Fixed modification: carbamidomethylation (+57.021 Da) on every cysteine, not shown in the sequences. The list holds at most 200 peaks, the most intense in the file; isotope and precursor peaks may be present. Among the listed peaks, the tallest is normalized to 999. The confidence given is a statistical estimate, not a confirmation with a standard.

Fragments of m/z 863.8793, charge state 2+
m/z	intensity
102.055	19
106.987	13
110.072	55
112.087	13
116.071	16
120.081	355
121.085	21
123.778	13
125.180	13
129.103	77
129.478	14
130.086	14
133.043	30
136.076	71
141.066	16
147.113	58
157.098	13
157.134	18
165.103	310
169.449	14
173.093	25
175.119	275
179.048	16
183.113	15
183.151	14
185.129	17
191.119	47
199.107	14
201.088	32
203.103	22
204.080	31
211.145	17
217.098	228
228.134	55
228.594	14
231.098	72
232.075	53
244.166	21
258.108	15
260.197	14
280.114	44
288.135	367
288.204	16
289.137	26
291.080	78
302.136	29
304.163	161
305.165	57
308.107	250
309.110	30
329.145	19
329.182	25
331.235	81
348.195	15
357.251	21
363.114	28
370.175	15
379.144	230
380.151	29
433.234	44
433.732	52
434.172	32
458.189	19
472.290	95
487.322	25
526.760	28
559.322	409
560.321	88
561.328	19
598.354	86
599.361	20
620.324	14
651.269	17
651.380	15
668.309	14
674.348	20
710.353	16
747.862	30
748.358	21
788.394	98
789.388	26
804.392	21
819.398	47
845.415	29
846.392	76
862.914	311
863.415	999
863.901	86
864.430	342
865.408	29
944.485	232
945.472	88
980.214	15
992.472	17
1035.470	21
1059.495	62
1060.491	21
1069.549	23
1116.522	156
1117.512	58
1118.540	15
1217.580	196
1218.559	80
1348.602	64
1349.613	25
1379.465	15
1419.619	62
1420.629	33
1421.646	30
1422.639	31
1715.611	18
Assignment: FCAMTGDGVNDSPSLR (confident)
Mods: only the fixed ones
Formula: C70H111N21O26S2
Species: Neurospora crassa
Neutral mass: 1725.744 Da
Fragment ions: 559.322 y(5) | 120.081 immonium F | 175.119 y(1) | 308.107 b(2) | 944.485 y(9) | 379.144 b(3) | 1217.580 y(12) | 1116.522 y(11) | 788.394 y(7) | 472.290 y(4) | 560.321 y(5) isotope | 129.103 int GV-CO | 232.075 int CA | 280.114 a(2) | 204.080 int CA-CO | 133.043 immonium C(cam) | 309.110 b(2) isotope | 380.151 b(3) isotope | 363.114 int CAM | 121.085 immonium F isotope | 674.348 y(6) | 329.145 int VND | 561.328 y(5) 2nd isotope | 288.204 y(2) | 157.098 int GV | 112.087 immonium R-NH3

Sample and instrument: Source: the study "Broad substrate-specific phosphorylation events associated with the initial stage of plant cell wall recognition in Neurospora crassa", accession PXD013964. The sample was obtained from Neurospora crassa. The study asks how Neurospora crassa changes protein phosphorylation in the first minutes after sensing plant cell wall-related sugars. Sucrose-grown wild-type mycelium was starved briefly, then shifted for 2 min to D-galacturonic acid plus L-rhamnose, D-glucose, D-xylose, cellobiose or glucomannodextrins, or kept for 1 h without carbon, with 4 biological replicates. Global proteome and IMAC-enriched phosphoproteome were measured label-free. Conditions of this sample: strain: FGSC 2489; genotype: wild type; medium: Vogel's salts, pre-grown on 2% sucrose; treatment: cellobiose; dose: 0.5%; time: 2 minute. Proteins were proteolysed with trypsin. Analysis was carried out on Q Exactive.